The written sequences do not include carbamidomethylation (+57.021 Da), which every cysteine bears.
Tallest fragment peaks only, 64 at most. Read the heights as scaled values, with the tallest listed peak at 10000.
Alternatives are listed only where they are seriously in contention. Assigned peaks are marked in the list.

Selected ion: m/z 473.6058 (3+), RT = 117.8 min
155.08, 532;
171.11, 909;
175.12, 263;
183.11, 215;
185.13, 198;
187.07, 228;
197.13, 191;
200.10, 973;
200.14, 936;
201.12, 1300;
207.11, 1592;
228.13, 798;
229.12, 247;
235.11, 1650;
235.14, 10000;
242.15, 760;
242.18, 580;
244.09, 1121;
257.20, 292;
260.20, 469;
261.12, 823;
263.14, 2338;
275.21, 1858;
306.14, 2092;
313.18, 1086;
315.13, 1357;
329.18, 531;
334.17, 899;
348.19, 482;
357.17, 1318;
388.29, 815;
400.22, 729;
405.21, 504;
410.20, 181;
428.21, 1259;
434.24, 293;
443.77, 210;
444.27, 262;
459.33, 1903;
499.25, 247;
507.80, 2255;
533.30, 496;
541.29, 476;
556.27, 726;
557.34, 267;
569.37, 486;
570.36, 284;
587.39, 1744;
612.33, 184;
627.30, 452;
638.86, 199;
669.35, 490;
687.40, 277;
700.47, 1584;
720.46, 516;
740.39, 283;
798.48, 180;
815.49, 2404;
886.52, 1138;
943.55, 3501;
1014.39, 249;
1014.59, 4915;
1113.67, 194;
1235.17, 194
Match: unassigned
Measured neutral mass: 1417.796 Da

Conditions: Proteolysis: trypsin. The instrument used was Q Exactive.